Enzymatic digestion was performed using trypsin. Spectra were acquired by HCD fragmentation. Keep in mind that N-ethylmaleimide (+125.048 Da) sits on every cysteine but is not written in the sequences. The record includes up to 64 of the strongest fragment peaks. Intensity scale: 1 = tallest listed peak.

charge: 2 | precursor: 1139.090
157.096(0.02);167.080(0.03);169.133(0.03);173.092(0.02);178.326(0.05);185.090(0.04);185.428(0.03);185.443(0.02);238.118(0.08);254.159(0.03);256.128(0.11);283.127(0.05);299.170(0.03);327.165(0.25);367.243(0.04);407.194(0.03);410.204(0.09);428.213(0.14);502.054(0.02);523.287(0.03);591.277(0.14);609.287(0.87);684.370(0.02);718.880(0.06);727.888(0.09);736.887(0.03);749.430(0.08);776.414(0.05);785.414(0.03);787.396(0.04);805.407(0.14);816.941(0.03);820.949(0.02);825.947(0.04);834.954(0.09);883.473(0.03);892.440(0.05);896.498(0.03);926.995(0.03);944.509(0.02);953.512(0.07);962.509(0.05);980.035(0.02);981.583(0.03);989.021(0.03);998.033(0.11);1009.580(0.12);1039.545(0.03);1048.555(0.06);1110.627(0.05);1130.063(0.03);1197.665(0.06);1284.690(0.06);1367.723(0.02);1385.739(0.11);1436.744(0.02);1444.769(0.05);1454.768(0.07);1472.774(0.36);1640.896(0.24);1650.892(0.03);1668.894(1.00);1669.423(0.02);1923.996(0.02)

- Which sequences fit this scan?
  #1 RPLPLGDFITSSTSPVPSAATY - almost certain

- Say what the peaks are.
  157.096 -> int. SP-CO; 167.080 -> int. SP-H2O; 173.092 -> int. AT; 185.090 -> int. SP; 238.118 -> int. PSA-H2O; 254.159 -> b_2; 256.128 -> int. PSA; 283.127 -> y_2; 327.165 -> int. PSAA; 367.243 -> b_3; 407.194 -> y_4-H2O; 428.213 -> int. PSAAT; 523.287 -> int. PVPSAA; 591.277 -> y_6-H2O; 609.287 -> y_6; 684.370 -> b_13-H2O^2; 727.888 -> b_14-H2O^2; 736.887 -> b_14^2; 749.430 -> b_7; 776.414 -> b_15-H2O^2; 785.414 -> b_15^2; 787.396 -> y_8-H2O; 805.407 -> y_8; 825.947 -> b_16-H2O^2; 834.954 -> b_16^2; 883.473 -> b_17^2; 892.440 -> y_9; 896.498 -> b_8; 926.995 -> b_18^2; 953.512 -> b_19-H2O^2; 962.509 -> b_19^2; 981.583 -> a_9; 989.021 -> b_20-H2O^2; 998.033 -> b_20^2; 1009.580 -> b_9; 1039.545 -> b_21-H2O^2; 1048.555 -> b_21^2; 1110.627 -> b_10; 1197.665 -> b_11; 1284.690 -> b_12; 1367.723 -> b_13-H2O; 1385.739 -> b_13; 1444.769 -> a_14; 1454.768 -> b_14-H2O; 1472.774 -> b_14; 1640.896 -> a_16; 1650.892 -> b_16-H2O; 1668.894 -> b_16; 1923.996 -> b_19

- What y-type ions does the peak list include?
  y2, y6, y8 and y9.

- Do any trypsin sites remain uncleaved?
  Missed cleavages: none.

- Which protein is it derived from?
  Autophagy-related protein 4 (AAT19DRAFT_13496, A0A2T0AEQ9, Rhodotorula toruloides), residues 761 to 782; it is shared, with other genes numbering 1.